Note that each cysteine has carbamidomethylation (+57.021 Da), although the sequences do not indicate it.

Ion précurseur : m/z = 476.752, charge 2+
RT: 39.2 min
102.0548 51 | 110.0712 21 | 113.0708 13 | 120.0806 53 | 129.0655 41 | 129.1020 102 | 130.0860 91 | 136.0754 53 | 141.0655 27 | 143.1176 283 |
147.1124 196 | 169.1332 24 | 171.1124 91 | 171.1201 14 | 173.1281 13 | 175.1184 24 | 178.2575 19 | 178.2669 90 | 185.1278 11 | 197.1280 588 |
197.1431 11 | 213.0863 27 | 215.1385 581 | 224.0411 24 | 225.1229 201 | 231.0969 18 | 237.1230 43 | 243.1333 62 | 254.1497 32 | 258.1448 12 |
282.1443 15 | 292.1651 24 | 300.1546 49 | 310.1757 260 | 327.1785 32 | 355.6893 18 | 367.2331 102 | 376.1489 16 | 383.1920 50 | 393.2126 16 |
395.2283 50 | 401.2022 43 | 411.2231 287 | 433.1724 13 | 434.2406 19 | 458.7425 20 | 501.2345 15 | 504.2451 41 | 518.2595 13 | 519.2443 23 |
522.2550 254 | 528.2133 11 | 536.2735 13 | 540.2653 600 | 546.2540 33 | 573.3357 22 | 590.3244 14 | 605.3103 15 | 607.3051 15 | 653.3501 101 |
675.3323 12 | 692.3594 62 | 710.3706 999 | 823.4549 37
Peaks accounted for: 147.1124 y_1 +K; 310.1757 y_2 +Y; 411.2231 y_3 +T; 540.2653 y_4 +E; 653.3501 y_5 +I; 327.1785 y_5++; 710.3706 y_6 +G; 355.6893 y_6++; 823.4549 y_7 +L; 243.1333 b_2 +EL; 300.1546 b_3 +G; 129.1020 y_1-H2O; 130.0860 y_1-NH3; 292.1651 y_2-H2O; 393.2126 y_3-H2O; 522.2550 y_4-H2O; 692.3594 y_6-H2O; 225.1229 b_2-H2O; 282.1443 b_3-H2O; 395.2283 b_4-H2O; 102.0548 a_1; 215.1385 a_2; 143.1176 LG-CO internal; 171.1124 LG internal; 213.0863 ET-H2O internal; 231.0969 ET internal; 401.2022 GIET internal; 136.0754 immonium Y
Proposed peptide: ELGIETYK (toss-up, 50%); or ELGLETYK (toss-up, 50%)
Mass alone cannot separate the I and L versions.

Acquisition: Sample conditions: organism: Papio (baboon). Proteins were digested with trypsin. Tandem mass spectra were obtained on Orbitrap Fusion Lumos by means of HCD fragmentation.